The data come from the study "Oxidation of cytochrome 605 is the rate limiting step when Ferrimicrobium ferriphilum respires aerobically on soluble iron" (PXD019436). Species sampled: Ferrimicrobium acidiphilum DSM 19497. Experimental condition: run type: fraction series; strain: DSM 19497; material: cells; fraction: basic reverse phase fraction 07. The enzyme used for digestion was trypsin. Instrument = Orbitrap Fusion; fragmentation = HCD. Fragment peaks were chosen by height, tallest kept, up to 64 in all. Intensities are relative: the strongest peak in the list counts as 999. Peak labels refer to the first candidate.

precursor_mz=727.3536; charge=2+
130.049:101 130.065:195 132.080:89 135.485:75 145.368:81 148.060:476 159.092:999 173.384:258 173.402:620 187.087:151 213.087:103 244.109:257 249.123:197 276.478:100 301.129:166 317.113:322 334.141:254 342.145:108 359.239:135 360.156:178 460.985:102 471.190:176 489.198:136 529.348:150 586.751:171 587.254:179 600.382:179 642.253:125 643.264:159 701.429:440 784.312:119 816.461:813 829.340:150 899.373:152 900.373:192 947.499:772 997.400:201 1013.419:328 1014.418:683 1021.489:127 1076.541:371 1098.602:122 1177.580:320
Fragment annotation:
m/z 359.239: y3
m/z 529.348: y5
m/z 600.382: y6
m/z 701.429: y7
m/z 816.461: y8
m/z 947.499: y9
m/z 1076.541: y10
m/z 1177.580: y11
m/z 360.156: b3-H2O
m/z 489.198: b4-H2O
m/z 249.123: a2
Potential peptides: {"EFTEMDTAAVLAR": 0.99}
Mods: none
Molecular formula: C62H100N16O22S
Intensity explained: 33%
Species: Ferrimicrobium acidiphilum